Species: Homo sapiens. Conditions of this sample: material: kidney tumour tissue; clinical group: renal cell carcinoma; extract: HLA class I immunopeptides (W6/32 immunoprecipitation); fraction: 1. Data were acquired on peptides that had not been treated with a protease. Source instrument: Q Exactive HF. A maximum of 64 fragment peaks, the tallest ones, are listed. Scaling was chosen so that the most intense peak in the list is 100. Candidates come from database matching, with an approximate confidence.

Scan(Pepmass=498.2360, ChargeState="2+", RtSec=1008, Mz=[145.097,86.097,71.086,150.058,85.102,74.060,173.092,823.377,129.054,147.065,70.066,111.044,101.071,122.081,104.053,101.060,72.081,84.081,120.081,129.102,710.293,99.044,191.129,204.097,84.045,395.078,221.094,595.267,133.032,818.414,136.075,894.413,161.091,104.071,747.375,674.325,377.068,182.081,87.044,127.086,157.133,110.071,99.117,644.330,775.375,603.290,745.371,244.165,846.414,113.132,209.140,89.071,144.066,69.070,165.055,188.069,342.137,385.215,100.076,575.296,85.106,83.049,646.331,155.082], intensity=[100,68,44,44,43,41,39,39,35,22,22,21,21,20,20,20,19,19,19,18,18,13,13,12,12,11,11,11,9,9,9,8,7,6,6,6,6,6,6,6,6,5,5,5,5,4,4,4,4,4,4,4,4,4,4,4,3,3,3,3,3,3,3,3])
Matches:
#1 TAIDRSMAM, probability 0.99
Modifications: none
Elemental formula: C39H70N12O14S2
Calculated mass: 994.4576 Da
Matched intensity: 45%
Protein's organism: Homo sapiens
Peak annotations: 74.06 is a1; 86.10 is Imm-L/I; 104.05 is Imm-M; 145.10 is a2; 150.06 is y1; 155.08 is b2-H2O; 173.09 is b2; 221.09 is y2; 385.22 is internal IDR; 595.27 is y5; 644.33 is b6; 710.29 is y6; 747.38 is a7; 775.38 is b7; 818.41 is a8; 823.38 is y7; 846.41 is b8; 894.41 is y8